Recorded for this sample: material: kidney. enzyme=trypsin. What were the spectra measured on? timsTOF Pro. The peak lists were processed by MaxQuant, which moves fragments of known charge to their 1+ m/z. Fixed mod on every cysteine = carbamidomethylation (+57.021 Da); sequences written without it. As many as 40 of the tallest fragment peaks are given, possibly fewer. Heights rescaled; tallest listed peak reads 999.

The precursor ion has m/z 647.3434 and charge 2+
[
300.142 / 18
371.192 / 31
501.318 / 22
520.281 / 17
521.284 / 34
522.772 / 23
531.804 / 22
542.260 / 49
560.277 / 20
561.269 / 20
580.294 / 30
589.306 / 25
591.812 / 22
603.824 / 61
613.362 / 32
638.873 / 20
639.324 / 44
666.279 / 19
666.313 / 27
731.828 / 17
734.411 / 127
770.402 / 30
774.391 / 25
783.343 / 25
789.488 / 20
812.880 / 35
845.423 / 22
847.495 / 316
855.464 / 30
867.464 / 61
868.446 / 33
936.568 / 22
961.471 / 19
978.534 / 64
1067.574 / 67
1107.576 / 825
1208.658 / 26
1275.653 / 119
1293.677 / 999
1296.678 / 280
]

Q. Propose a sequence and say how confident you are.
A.
- SVEMLK[hydroxyisobutyryl]EMIK (90%)

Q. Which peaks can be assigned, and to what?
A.
parent 1293.677
y8 1107.576
y6 847.495
y5 734.411
y7 978.534
y9^2 603.824
b5-18 542.260
b5 560.277
y4 520.281

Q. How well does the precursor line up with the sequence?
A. Referenced to the computed m/z of 647.3433, the error is +0.2 ppm.

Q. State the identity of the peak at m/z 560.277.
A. The identity of the m/z 560.277 peak is b5: the first 5 residues (SVEML), charge 1+.

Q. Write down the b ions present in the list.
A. b5.